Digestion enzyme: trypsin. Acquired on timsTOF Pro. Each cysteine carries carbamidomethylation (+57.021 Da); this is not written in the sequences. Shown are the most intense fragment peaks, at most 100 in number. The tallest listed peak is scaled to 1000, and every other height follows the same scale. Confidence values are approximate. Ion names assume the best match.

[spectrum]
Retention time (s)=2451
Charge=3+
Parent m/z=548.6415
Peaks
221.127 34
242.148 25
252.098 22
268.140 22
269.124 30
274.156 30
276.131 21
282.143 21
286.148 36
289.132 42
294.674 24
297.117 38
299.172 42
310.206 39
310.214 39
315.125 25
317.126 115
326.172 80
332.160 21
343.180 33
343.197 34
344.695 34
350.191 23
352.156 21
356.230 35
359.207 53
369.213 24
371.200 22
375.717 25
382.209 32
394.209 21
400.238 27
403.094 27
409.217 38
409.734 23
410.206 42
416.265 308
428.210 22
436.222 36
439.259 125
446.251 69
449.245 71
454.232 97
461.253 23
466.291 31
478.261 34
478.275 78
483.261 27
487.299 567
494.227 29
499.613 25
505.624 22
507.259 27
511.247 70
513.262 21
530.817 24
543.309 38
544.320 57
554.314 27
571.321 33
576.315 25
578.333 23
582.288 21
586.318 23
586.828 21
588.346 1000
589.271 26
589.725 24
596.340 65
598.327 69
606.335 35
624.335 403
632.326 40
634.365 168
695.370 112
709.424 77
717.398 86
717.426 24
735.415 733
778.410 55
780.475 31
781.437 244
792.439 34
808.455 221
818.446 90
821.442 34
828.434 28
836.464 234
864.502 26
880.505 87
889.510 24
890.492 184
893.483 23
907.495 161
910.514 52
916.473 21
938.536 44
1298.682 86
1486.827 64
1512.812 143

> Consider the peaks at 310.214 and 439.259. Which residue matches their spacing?
The distance between the peaks is 129.045, which fits the residue mass of glutamate (E), 129.043.

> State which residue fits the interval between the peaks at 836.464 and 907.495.
It works out to 71.031, which fits alanine (A) (residue mass 71.037).

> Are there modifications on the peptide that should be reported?
No.

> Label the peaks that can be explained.
242.148,int. LQ
286.148,y_2-17
294.674,y_5^2+
299.172,int. QGL
310.214,b_3
326.172,int. PVE
343.197,int. GLAT
359.207,y_6-18^2+
409.734,y_7-18^2+
416.265,y_3
439.259,b_4
454.232,int. PVEQ
487.299,y_4
571.321,y_5-17
588.346,y_5
596.340,a_6
606.335,b_6-18
624.335,b_6
717.398,y_13^2+
735.415,y_6
808.455,b_8
818.446,y_7-18
836.464,y_7
907.495,y_8
1512.812,y_14-18

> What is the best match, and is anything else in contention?
IPVEQGLATFTALQR [firm]

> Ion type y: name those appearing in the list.
y3, y4, y5, y6, y7, y8 and y13.

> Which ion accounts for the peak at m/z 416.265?
m/z 416.265 represents y_3, namely the last 3 residues (LQR), charge 1+.

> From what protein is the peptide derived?
Acylamino-acid-releasing enzyme (CCNA_02065, A0A0H3C9P9), residues 641 to 655.